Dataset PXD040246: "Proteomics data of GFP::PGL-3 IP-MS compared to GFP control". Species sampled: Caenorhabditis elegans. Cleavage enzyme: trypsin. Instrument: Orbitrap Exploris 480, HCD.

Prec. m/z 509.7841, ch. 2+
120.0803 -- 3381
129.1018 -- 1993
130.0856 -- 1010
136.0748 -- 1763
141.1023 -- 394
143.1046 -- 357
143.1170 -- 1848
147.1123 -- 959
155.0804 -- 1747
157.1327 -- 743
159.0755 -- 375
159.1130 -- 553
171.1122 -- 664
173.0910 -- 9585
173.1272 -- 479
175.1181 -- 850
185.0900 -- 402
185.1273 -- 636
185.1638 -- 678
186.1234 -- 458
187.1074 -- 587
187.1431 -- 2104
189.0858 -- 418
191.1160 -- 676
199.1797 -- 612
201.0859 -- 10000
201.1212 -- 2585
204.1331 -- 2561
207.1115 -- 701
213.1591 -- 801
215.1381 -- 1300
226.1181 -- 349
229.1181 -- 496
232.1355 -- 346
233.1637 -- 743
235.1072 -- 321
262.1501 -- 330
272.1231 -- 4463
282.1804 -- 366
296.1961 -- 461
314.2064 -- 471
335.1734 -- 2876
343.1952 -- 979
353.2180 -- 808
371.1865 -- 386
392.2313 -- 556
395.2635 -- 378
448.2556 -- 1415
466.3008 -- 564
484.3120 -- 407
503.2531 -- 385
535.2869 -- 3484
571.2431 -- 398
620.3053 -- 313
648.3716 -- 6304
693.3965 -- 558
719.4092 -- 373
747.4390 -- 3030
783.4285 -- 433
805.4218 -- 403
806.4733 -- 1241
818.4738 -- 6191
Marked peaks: {"y1 +K": 147.11, "y2 +G": 204.13, "y3 +M": 335.17, "y4 +L": 448.26, "y5 +S": 535.29, "y6 +L": 648.37, "y7 +V": 747.44, "y8 +A": 818.47, "b2 +AE": 201.09, "b3 +A": 272.12, "b4 +V": 371.19, "y1-H2O": 129.10, "y1-NH3": 130.09, "y2-H2O": 186.12, "y2-NH3": 187.11, "a2": 173.09, "a4": 343.20, "int(AV-CO)": 143.12, "int(AV)": 171.11, "int(LS-CO)": 173.13, "int(VL-CO)": 185.16, "int(LS)": 201.12, "int(VL)": 213.16, "int(LSL-H2O)": 296.20, "int(LSL)": 314.21}
Matches:
  AEAVLSLMGK, confident, 99%
Elemental formula: C44H79N11O14S; Calculated mass: 1017.5529 Da; Precursor mass error: +0.8 ppm; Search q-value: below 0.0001; Organism: Caenorhabditis elegans; Precursor neutral mass: 1017.554 Da; Order not fixed by the main ion series: A1-E2